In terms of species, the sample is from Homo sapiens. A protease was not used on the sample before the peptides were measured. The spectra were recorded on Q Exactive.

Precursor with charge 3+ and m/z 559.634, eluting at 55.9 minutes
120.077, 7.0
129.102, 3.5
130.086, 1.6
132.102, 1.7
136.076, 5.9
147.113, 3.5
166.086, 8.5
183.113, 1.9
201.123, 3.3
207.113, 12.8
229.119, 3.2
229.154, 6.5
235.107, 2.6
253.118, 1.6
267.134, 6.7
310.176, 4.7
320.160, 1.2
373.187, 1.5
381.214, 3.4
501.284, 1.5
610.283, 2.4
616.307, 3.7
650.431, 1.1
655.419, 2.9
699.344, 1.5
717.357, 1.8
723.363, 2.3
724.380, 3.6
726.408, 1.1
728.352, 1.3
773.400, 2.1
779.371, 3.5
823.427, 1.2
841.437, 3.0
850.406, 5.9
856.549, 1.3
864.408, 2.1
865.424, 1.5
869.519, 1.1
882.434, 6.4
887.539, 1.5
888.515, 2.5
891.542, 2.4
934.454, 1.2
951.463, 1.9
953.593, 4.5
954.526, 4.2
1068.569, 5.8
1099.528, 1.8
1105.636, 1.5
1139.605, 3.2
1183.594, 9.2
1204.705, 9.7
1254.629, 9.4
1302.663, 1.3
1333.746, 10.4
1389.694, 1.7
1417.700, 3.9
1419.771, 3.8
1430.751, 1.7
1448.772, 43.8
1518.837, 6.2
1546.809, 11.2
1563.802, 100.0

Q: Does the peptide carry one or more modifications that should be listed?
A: No, none to report.

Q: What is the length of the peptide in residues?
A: The peptide has 14 residues.

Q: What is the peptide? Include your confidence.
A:
1. IDDEVRILINDAYK (confidence 99%)

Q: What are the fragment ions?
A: y1-H2O 129.102; y1-NH3 130.086; imm(Y) 136.076; y1 147.113; a2 201.123; int. AY-CO 207.113; b2 229.119; int. AY 235.107; y2 310.176; y3 381.214; y5 610.283; y6 723.363; b6 728.352; y13-H2O^2 773.400; b7-H2O 823.427; b7 841.437; b8 954.526; y9 1105.636; y10 1204.705; y11 1333.746; y12-H2O 1430.751; y12 1448.772; y13 1563.802

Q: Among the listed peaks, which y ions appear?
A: y1, y2, y3, y5, y6, y9, y10, y11, y12 and y13.

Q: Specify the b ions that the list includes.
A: b2, b6, b7 and b8.

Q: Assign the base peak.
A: The peak at m/z 1563.802 comes from y13, that is, the last 13 residues (DDEVRILINDAYK), charge 1+.